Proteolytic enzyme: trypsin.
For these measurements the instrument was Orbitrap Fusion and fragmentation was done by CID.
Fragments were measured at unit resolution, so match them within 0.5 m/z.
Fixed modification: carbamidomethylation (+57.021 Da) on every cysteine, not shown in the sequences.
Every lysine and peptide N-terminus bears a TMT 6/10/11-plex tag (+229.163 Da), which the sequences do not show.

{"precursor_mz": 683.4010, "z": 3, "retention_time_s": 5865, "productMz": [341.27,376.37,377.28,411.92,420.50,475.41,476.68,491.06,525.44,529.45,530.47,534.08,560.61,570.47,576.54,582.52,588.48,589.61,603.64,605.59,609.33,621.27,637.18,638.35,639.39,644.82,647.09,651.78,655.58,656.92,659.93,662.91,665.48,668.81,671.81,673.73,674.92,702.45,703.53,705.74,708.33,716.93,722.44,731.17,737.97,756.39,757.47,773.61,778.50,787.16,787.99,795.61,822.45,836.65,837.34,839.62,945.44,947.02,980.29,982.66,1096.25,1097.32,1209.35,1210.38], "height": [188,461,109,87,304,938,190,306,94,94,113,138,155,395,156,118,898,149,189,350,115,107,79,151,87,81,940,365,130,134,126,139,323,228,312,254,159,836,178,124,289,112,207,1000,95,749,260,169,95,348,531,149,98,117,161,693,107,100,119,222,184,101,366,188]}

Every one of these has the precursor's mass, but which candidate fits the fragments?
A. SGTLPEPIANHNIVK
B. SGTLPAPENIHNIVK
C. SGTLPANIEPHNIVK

Answer: B (SGTLPAPENIHNIVK). Matched b and y ions: 11 for A, 17 for B and 14 for C.

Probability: 0.99
Marked peaks: 731.17 y11++ or b12++ | 647.09 y9++ | 475.41 y2 | 588.48 y3 | 702.45 y4 | 756.39 b6 | 839.62 y5 | 376.37 y1 | 570.47 y3-H2O | 605.59 b10++ | 420.50 y5++ | 757.47 b6 iso1 | 982.66 b8 | 703.53 y4 iso1 | 589.61 y3 iso1 | 534.08 y7++ | 377.28 y1 iso1 | 778.50 b13-H2O++ or y12-H2O++